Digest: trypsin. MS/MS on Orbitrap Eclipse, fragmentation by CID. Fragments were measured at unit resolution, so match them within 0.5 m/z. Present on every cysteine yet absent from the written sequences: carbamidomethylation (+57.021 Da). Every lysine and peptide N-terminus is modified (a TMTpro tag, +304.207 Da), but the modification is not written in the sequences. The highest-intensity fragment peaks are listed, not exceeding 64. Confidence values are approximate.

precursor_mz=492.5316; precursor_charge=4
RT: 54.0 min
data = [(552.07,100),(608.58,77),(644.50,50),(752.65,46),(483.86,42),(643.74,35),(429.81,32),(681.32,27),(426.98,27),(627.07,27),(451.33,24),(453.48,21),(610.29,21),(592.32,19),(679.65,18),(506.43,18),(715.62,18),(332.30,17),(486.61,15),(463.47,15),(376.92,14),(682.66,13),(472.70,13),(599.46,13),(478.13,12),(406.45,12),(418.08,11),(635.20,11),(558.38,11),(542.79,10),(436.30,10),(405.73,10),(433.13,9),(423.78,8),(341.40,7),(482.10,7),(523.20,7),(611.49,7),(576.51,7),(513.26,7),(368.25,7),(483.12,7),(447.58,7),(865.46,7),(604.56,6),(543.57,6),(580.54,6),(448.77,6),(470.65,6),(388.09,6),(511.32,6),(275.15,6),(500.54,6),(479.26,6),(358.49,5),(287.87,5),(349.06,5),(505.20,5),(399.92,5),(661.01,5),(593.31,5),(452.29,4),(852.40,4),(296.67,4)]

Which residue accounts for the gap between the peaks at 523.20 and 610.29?
The gap is 87.09, which matches serine (S), residue mass 87.03.

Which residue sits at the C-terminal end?
K, that is, lysine.

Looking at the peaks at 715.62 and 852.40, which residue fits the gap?
The separation is 136.78, consistent with histidine (H) at residue mass 137.06.

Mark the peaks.
451.33 is y1, 715.62 is y3, 852.40 is y4, 426.98 is y4++, 552.07 is y6++, 608.58 is y7++, 643.74 is y8++, 429.81 is y8+++, 679.65 is y9++, 453.48 is y9+++, 436.30 is b1, 523.20 is b2, 610.29 is b3, 681.32 is b4, 865.46 is b6, 558.38 is b8++, 627.07 is b9++, 472.70 is b10+++, 592.32 is b3-H2O, 433.13 is b6++ or y1-H2O, 452.29 is y1 M+1, 593.31 is b3-H2O M+1

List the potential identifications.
{"MSSAALIHHYTK": 0.99}

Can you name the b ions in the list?
b1, b2, b3, b4, b6, b8, b9 and b10.

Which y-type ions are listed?
y1, y3, y4, y6, y7, y8 and y9.

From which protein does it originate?
4-hydroxy-2-oxoglutarate aldolase, mitochondrial (Hoga1, Q9DCU9), residues 139 to 150.